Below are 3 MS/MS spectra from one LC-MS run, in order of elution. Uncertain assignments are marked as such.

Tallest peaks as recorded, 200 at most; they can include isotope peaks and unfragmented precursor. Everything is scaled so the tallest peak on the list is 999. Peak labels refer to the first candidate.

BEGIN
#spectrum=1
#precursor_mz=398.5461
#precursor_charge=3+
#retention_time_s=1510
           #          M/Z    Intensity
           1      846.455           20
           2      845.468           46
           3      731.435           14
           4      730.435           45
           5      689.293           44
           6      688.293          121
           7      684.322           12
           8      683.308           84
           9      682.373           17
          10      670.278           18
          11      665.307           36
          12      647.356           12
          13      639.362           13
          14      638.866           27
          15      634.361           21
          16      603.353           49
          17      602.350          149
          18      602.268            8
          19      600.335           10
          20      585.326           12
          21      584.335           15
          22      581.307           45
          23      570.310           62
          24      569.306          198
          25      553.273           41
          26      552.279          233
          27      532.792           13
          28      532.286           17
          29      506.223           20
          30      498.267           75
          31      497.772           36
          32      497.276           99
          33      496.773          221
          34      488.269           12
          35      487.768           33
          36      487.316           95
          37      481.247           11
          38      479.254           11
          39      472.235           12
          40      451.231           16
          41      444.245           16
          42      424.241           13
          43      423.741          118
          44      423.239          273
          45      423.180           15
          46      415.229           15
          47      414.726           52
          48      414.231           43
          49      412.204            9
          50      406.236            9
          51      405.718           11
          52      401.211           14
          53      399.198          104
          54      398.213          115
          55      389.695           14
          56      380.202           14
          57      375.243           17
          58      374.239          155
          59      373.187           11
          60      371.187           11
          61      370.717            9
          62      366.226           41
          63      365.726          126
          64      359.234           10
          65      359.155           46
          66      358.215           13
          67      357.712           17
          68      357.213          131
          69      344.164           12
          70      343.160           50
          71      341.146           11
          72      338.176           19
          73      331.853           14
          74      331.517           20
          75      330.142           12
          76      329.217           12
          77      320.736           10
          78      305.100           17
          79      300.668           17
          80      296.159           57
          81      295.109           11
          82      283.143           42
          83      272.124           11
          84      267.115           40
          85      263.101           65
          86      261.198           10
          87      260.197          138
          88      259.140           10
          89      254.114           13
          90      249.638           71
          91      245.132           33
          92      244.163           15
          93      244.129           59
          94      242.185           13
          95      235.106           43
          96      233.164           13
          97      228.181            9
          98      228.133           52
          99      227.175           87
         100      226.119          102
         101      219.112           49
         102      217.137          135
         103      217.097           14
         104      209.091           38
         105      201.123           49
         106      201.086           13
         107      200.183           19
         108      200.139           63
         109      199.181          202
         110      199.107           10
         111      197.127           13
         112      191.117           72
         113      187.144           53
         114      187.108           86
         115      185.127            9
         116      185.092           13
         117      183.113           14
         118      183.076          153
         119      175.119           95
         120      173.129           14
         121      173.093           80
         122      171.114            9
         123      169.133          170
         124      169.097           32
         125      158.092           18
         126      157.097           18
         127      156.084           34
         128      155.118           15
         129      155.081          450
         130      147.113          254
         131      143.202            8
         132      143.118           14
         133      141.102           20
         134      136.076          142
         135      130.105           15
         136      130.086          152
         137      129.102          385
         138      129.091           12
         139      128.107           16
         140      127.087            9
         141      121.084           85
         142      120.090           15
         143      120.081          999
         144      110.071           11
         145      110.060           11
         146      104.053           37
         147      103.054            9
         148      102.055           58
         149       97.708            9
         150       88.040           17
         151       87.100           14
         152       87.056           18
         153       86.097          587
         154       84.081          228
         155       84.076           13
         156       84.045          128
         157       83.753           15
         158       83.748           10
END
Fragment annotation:
  120.08 Imm-F
  86.10 Imm-L/I
  129.10 y1-H2O
  423.24 y7 2+
  147.11 y1
  84.08 Imm-K-NH3
  496.77 y8 2+
  374.24 y3
  183.08 b2-H2O
  130.09 y1-NH3
  602.35 y5
  260.20 y2
  357.21 y3-NH3
  84.05 Imm-E-H2O
  365.73 y6 2+
  688.29 b6-H2O
  423.74 y7 2+ M+1
  398.21 precursor 3+
  497.28 y8 2+ M+1
  487.32 y4
  121.08 Imm-F M+1
  173.09 a2
  191.12 int AF-CO
  263.10 int FD
  200.14 int IN-CO
  244.13 int DK
  102.06 a1
  228.13 int IN
  414.73 y7-NH3 2+
  343.16 int DIN
  219.11 int AF
  603.35 y5 M+1
  359.16 int DKD
  845.47 y7
  730.44 y6
  689.29 b6-H2O M+1
  414.23 y7-H2O 2+
  235.11 int FD-CO
  366.23 y6 2+ M+1
  487.77 y8-H2O 2+
  331.52 y8 3+
  506.22 int FDKD
  87.06 Imm-N
  532.29 y9 2+
  375.24 y3 M+1
  88.04 Imm-D
  415.23 y7-NH3 2+ M+1
  584.34 y5-H2O
  130.11 y1-H2O M+1
  244.16 y4 2+
  731.44 y6 M+1
  87.10 Imm-L/I M+1
  331.85 y8 3+ M+1
  532.79 y9 2+ M+1
  358.22 y3-NH3 M+1
  201.09 b2
  424.24 y7 2+ M+2
  242.19 y2-H2O
  330.14 b3-H2O
  585.33 y5-NH3
  344.16 int DIN M+1
  488.27 y8-H2O 2+ M+1
  261.20 y2 M+1
Suggested sequence: EAFDKDINLK with an M+1 precursor (prob. 99%)
Species: Psylliodes chrysocephalus

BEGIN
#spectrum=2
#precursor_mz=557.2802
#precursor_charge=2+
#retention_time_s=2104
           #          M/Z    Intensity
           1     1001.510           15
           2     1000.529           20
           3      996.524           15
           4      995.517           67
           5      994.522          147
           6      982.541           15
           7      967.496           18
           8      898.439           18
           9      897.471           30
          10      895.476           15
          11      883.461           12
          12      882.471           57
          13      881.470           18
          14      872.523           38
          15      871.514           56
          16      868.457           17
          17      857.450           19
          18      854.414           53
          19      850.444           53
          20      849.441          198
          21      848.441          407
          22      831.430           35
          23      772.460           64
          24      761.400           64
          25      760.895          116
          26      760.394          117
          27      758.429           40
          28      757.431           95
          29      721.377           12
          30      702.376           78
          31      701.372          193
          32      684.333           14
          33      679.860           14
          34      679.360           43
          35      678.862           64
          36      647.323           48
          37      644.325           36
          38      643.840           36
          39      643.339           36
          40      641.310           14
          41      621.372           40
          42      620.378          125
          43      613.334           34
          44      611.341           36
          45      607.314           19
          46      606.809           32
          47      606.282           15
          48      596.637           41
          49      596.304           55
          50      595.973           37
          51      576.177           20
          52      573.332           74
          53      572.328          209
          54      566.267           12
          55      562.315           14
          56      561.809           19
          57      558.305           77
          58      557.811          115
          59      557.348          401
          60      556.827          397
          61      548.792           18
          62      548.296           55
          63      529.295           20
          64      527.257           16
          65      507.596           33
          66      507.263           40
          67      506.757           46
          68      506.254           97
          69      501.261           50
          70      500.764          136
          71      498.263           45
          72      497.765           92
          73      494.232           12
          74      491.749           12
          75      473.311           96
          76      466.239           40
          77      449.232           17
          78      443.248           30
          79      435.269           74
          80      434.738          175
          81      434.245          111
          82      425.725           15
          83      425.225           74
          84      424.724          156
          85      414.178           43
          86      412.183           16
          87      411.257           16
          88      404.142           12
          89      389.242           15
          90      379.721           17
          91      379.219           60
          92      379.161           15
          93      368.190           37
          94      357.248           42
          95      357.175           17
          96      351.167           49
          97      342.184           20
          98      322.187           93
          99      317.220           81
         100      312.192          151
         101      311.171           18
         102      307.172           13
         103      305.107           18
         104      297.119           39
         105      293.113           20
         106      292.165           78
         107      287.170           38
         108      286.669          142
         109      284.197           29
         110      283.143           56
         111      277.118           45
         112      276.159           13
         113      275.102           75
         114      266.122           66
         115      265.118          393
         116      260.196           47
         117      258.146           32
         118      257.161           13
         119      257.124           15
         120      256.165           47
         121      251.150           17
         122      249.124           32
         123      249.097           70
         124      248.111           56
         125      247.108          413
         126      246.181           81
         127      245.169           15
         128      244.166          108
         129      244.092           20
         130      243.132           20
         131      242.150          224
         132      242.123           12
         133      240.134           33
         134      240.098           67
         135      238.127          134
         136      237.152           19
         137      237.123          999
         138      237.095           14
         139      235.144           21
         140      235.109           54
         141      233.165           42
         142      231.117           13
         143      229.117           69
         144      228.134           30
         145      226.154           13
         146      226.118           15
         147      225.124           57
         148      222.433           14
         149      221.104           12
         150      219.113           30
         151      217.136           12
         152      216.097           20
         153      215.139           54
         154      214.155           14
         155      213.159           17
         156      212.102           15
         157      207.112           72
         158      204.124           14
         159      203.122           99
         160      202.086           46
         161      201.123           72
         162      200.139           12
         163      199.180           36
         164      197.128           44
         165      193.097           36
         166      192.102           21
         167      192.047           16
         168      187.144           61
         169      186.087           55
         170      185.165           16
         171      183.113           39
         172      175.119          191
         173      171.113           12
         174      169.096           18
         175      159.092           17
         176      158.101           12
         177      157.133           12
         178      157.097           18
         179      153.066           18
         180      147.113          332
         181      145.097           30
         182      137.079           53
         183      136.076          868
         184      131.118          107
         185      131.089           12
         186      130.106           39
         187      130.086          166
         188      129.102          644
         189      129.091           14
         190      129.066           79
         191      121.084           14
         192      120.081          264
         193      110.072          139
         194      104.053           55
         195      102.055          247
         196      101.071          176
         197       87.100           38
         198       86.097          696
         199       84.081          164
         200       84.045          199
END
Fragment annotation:
  237.12 a2
  136.08 Imm-Y
  86.10 Imm-L/I
  247.11 b2-H2O
  848.44 y6
  265.12 b2
  120.08 Imm-F
  102.06 Imm-E
  572.33 y4
  84.05 Imm-E-H2O
  849.44 y6 M+1
  701.37 y5
  175.12 y1
  424.72 y6 2+
  286.67 y4 2+
  110.07 Imm-H
  238.13 a2 M+1
  506.25 y7 2+
  322.19 y2
  702.38 y5 M+1
  425.23 y6 2+ M+1
  435.27 y3
  573.33 y4 M+1
  266.12 b2 M+1
  248.11 b2-H2O M+1
  137.08 Imm-Y M+1
  850.44 y6 M+2
  506.76 y7 2+ M+1
  277.12 int FE
  414.18 int FEH
  507.26 y7 2+ M+2
  287.17 y4 2+ M+1
  87.10 Imm-L/I M+1
  249.12 int FE-CO
  342.18 y5-H2O 2+
  251.15 int HI
  527.26 int FEHI
  412.18 b3
  425.73 y6 2+ M+2
  121.08 Imm-F M+1
Suggested sequence: TYFEHIFR with an M+1 precursor (prob. 99%)
Species: Psylliodes chrysocephalus

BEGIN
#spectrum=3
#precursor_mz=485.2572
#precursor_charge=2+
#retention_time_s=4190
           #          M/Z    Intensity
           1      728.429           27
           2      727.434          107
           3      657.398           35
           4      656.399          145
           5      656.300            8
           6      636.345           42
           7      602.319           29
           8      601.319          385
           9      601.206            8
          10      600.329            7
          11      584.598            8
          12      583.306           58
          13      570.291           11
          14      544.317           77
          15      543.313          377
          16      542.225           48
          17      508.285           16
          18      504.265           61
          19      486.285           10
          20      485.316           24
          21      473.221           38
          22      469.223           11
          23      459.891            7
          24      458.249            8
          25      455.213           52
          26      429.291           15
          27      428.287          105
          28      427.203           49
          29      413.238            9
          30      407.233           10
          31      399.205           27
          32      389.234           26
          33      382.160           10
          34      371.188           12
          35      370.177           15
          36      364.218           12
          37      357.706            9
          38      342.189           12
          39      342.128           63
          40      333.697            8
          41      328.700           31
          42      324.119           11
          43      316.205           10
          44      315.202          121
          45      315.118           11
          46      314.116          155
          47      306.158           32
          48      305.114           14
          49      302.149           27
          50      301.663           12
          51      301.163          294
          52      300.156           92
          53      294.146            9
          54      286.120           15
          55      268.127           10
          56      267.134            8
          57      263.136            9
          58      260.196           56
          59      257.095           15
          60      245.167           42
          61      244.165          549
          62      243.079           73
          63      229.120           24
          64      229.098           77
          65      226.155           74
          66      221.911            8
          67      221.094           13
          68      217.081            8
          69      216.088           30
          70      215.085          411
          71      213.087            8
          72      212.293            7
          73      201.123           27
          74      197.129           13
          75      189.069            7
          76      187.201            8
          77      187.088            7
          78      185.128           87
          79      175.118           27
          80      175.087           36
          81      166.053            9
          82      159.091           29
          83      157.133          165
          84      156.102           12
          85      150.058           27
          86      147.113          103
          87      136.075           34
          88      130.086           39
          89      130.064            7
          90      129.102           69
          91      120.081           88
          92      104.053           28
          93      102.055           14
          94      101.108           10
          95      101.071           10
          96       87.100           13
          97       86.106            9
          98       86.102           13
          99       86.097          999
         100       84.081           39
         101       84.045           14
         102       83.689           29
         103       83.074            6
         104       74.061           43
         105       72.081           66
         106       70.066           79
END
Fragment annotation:
  86.10 Imm-L/I
  244.17 y2
  215.09 a2
  543.31 y5
  157.13 int AL-CO
  314.12 b3
  656.40 y6
  315.20 y3
  727.43 y7
  428.29 y4
  147.11 y1
  300.16 int ALD
  185.13 int AL
  70.07 Imm-P
  544.32 y5 M+1
  226.16 y2-H2O
  243.08 b2
  129.10 y1-H2O
  72.08 Imm-V
  427.20 b4
  542.23 b5
  245.17 y2 M+1
  84.08 Imm-K-NH3
  130.09 y1-NH3
  657.40 y6 M+1
  328.70 y6 2+
  216.09 a2 M+1
  399.21 a4
  201.12 int LD-CO
  229.12 int LD
  286.12 a3
  429.29 y4 M+1
  87.10 Imm-L/I M+1
  364.22 y7 2+
  315.12 b3 M+1
  316.21 y3 M+1
  101.11 Imm-K
  413.24 int ALDL
Suggested sequence: C(+39.99)VALDLAPK (prob. 75%)

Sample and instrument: Origin (species): Psylliodes chrysocephalus. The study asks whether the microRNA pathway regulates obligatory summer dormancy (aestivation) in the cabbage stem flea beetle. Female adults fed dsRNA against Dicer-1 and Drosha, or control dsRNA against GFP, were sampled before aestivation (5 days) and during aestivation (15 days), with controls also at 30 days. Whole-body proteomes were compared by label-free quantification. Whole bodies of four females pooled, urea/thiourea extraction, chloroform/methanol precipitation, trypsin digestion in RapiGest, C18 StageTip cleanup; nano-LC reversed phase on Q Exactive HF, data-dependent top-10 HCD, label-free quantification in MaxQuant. Digested with trypsin. The data were collected using HCD fragmentation.